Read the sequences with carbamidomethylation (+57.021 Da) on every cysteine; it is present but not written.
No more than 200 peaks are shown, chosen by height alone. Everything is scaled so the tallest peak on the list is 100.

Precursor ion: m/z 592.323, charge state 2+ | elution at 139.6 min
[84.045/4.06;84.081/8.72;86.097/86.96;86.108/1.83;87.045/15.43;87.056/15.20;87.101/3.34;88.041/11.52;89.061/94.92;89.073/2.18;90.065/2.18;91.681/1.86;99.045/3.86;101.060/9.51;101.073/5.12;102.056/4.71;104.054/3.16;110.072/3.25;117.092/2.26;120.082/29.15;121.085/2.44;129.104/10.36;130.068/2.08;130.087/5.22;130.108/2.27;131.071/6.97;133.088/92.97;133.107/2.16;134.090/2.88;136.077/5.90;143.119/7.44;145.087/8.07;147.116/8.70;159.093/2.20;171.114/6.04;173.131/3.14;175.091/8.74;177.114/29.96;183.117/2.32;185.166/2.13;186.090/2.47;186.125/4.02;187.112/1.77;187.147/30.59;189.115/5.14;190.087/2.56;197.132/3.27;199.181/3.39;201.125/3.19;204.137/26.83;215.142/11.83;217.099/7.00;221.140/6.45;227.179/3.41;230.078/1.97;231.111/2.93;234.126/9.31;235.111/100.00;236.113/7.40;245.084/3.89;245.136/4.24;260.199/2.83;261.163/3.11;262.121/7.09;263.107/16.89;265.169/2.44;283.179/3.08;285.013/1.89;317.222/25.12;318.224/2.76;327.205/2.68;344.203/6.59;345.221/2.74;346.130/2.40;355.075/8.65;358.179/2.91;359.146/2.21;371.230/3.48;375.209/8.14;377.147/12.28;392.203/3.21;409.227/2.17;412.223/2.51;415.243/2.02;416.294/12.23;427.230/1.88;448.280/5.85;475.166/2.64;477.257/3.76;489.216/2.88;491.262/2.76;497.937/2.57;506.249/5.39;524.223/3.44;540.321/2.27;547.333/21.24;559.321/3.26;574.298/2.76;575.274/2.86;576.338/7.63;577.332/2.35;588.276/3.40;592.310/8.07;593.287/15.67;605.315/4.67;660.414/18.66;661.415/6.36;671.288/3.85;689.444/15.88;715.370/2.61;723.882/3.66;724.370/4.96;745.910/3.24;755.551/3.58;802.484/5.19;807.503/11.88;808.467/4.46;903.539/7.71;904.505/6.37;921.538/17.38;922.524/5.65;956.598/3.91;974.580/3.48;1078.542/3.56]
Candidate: DFNFLMVLGK
Chance of being right: 99%
Modified residues: none
Chemical formula: C56H86N12O14S
Intensity explained: 44%
Bond coverage: 8 of 9
Termini: one end was not made by the enzyme
Order not shown by the fragments: D1-F2
Peaks accounted for:
  84.081 imm K-17
  86.097 imm L/I
  87.056 imm N
  88.041 a(1)
  104.054 imm M
  120.082 imm F
  121.085 imm F M+1
  129.104 y(1)-18
  130.087 y(1)-17
  130.108 y(1)-18 M+1
  147.116 y(1)
  186.125 y(2)-18
  187.112 y(2)-17
  204.137 y(2)
  235.111 a(2)
  236.113 a(2) M+1
  263.107 b(2)
  317.222 y(3)
  318.224 y(3) M+1
  344.203 internal LMV
  359.146 b(3)-18
  375.209 internal NFL
  377.147 b(3)
  392.203 internal FLM
  416.294 y(4)
  506.249 internal NFLM
  524.223 b(4)
  547.333 y(5)
  660.414 y(6)
  661.415 y(6) M+1
  807.503 y(7)
  904.505 y(8)-17
  921.538 y(8)

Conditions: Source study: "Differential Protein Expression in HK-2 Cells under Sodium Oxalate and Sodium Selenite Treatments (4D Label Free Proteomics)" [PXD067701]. Origin (species): Homo sapiens. Recorded for this sample: strain: HK-2; material: cells. Cleavage enzyme: trypsin. Acquisition: HCD on Q Exactive.